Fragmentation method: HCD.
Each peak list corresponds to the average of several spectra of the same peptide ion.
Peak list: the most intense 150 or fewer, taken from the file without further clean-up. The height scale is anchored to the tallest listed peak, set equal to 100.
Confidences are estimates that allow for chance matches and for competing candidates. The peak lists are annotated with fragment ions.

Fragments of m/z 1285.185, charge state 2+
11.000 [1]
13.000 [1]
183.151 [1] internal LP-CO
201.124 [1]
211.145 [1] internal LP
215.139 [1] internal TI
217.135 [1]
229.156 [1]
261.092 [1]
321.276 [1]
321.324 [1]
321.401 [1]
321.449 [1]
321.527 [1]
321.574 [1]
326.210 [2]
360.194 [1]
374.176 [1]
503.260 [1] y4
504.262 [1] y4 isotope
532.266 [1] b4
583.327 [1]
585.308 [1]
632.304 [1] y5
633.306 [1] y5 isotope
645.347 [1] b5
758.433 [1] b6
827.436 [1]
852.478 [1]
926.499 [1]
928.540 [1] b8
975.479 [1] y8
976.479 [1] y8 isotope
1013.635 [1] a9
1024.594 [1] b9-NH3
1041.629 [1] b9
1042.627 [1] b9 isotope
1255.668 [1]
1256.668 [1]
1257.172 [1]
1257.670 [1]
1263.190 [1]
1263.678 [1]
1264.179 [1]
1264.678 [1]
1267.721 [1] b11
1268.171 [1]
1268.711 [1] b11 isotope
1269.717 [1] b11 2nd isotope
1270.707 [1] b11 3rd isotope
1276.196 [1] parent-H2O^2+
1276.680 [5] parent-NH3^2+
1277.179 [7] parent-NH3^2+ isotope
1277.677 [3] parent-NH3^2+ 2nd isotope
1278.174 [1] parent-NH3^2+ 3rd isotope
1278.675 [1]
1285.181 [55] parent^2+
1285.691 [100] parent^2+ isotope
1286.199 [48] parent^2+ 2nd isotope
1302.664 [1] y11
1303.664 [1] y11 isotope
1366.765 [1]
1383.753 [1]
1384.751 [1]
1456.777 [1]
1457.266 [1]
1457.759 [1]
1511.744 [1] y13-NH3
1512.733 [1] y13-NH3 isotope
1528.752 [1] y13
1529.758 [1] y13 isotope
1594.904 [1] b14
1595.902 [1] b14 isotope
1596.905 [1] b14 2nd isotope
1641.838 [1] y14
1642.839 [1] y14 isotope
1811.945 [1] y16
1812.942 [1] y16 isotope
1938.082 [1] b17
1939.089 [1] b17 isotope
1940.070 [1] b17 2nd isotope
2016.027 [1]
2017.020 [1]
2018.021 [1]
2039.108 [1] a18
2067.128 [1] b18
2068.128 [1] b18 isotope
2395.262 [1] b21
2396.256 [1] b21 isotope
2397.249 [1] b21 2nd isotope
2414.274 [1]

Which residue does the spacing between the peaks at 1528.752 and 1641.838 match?
The spacing comes out at 113.086. That corresponds to leucine or isoleucine (L/I), residue mass 113.084.

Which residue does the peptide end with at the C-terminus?
Arginine (R).

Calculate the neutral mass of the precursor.
2568.355 Da. Working: subtract the proton mass 1.00728 from the m/z, then multiply by 2.

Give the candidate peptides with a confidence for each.
RNFNLLGLLPEVVETIEEQAER
How sure: 99%

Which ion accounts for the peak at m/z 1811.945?
Assignment for m/z 1811.945: y16, i.e. the last 16 residues (GLLPEVVETIEEQAER), charge 1+.